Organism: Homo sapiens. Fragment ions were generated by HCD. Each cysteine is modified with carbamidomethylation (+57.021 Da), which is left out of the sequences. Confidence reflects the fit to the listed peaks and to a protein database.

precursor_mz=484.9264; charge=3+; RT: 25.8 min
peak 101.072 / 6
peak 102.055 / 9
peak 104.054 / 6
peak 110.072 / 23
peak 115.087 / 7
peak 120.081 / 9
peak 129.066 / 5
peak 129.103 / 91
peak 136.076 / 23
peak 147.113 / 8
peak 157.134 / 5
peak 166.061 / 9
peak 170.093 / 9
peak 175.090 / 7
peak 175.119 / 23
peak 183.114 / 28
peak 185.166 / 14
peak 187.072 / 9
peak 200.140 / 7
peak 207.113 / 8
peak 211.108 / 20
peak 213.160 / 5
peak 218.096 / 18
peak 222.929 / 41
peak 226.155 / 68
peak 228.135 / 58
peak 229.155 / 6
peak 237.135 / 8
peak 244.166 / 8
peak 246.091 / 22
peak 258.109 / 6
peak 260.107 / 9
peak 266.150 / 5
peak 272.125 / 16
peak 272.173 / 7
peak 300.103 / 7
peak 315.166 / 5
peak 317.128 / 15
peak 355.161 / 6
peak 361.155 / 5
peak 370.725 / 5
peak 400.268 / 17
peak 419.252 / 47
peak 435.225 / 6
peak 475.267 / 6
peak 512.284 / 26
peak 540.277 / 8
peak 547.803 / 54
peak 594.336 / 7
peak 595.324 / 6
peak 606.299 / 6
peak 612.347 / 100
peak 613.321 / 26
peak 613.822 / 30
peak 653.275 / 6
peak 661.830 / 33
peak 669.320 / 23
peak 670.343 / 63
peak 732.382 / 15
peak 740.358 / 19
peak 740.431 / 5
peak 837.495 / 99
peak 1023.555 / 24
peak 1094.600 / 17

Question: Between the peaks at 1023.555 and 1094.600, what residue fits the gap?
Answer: The two peaks differ by 71.045; this matches alanine (A), residue mass 71.037.

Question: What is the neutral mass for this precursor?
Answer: Computed: 1451.757 Da. Method: (m/z − 1.00728) × 3.

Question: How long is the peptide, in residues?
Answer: The peptide has 13 residues.

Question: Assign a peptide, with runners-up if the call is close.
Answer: INMAGEPKPDRPK
Reliability: confident

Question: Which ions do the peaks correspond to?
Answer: y5 = 612.35; y7 = 837.50; y1-H2O = 129.10; y2-H2O = 226.16; y12^2 = 670.34; b2 = 228.14; y10^2 = 547.80; y7^2 = 419.25; y12-NH3^2 = 661.83; y11^2 13C = 613.82; y11^2 = 613.32; y9^2 = 512.28; y9 = 1023.56; int(NM) = 246.09; b2-NH3 = 211.11; int(NM-CO) = 218.10; y10 = 1094.60; y3 = 400.27; int(NMA) = 317.13; int(GE) = 187.07; int(MAG) = 260.11; Imm-E = 102.06; y2 = 244.17; y1 = 147.11; a2 = 200.14; y5-H2O = 594.34; int(AG-CO) = 101.07; Imm-M = 104.05; int(AGEP) = 355.16; y5-NH3 = 595.32; int(AGE) = 258.11; int(AG) = 129.07; y6^2 = 370.73

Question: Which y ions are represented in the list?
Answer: y1, y2, y3, y5, y6, y7, y9, y10, y11 and y12.

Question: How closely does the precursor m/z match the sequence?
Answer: The mass error is +1.3 ppm, as the calculated m/z is 484.9258.

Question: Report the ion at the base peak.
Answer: m/z 612.347 is identified as y5, representing the last 5 residues (PDRPK), charge 1+.